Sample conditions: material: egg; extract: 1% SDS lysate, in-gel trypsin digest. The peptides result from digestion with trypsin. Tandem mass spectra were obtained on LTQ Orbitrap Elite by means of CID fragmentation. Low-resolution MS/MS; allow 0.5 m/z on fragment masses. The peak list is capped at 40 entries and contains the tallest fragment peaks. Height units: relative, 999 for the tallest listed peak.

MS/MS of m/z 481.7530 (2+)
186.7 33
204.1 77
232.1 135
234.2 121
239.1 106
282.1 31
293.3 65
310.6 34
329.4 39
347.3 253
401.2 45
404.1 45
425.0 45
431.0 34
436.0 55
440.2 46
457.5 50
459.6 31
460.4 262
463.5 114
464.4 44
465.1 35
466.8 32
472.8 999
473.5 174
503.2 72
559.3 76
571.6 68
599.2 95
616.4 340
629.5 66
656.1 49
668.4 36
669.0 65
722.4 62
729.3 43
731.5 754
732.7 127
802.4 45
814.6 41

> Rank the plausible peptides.
C(cam)ADGVLLSK
Match probability: 99%

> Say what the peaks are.
m/z 204.1: a(2)
m/z 232.1: b(2)
m/z 234.2: y(2)
m/z 347.3: y(3)
m/z 404.1: b(4)
m/z 460.4: y(4)
m/z 472.8: precursor-H2O++
m/z 503.2: b(5)
m/z 616.4: y(6)
m/z 729.3: b(7)
m/z 731.5: y(7)
m/z 802.4: y(8)

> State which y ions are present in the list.
y2, y3, y4, y6, y7 and y8.

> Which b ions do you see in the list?
b2, b4, b5 and b7.

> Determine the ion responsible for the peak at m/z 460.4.
It is y(4) at m/z 460.4: the last 4 residues (LLSK), charge 1+.

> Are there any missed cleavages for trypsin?
No.